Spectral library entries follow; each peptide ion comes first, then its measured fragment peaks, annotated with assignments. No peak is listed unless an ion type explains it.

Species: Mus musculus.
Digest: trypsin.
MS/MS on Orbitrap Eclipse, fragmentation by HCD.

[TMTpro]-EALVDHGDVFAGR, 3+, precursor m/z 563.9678
721.363 [1000] y7, 618.378 [700] b3,
505.294 [633] b2, 832.474 [629] b5,
110.071 [592] immonium H, 549.315 [534] y5,
858.422 [415] y8, 429.715 [360] y8++,
571.294 [348] b8++, 973.449 [306] y9,
664.342 [265] y6, 434.257 [243] b1,
450.246 [193] y4, 1072.517 [162] y10,
717.447 [157] b4, 175.119 [140] y1,
253.093 [108] internal DH, 557.964 [104] p-H2O+++,
485.270 [89] b6++, 158.092 [89] y1-NH3,
590.384 [84] a3, 620.829 [81] b9++,
303.178 [79] y3, 310.115 [79] internal DHG,
225.098 [77] internal DH-CO, 487.228 [76] y9++,
513.781 [68] b7++, 120.081 [64] immonium F,
562.289 [61] b8-H2O++, 628.823 [60] y12++,
286.151 [59] y3-NH3, 1256.638 [58] y12,
1185.600 [57] y11, 425.142 [51] internal DHGD,
215.114 [50] y2-NH3, 195.088 [49] internal HG,
232.140 [46] y2, 477.300 [43] a2,
689.452 [40] a4, 478.223 [39] y9-H2O++,
406.262 [38] a1, 433.219 [38] y4-NH3,
409.183 [35] internal VDHG, 272.124 [34] internal GDV,
536.763 [34] y10++, 841.396 [30] y8-NH3,
955.439 [30] y9-H2O, 694.365 [29] b10++,
593.304 [28] y11++, 476.264 [28] b6-H2O++,
419.193 [26] internal GDVF, 215.102 [25] internal VD,
305.215 [24] whole tag, 1054.505 [23] y10-H2O,
619.817 [21] y12-H2O++, 647.316 [20] y6-NH3,
112.087 [20] immonium R-NH3, 276.132 [19] internal FAG,
420.710 [18] y8-H2O++, 704.338 [18] y7-NH3
Estimated probability: 99%

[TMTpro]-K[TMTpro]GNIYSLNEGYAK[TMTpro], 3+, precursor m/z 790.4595
636.384 [1000] b6++, 451.320 [869] y1,
522.357 [836] y2, 742.442 [825] y4,
454.794 [781] b3++, 592.868 [755] b5++,
511.336 [594] b4++, 749.947 [446] b8++,
985.527 [419] y6, 692.926 [403] b7++,
814.468 [368] b9++, 305.215 [329] whole tag,
627.379 [304] b6-H2O++, 1098.611 [301] y7,
685.420 [294] y3, 871.484 [274] y5,
1185.642 [254] y8, 842.980 [202] b10++,
908.581 [171] b3, 737.517 [150] b1,
1348.704 [148] y9, 1021.666 [133] b4,
853.471 [125] y5-H2O, 741.440 [123] b8-NH3++,
1184.731 [110] b5, 683.920 [108] b7-H2O++,
244.093 [94] internal NE, 1271.759 [94] b6,
136.076 [92] immonium Y, 369.261 [85] b1++,
784.781 [85] p-NH3+++, 397.773 [80] b2++,
924.512 [78] b11++, 805.958 [75] b9-NH3++,
960.030 [73] b12++, 301.114 [64] internal NEG,
993.672 [61] a4, 226.082 [54] internal NE-H2O,
1253.741 [53] b6-H2O, 1384.841 [47] b7
Estimated probability: 99%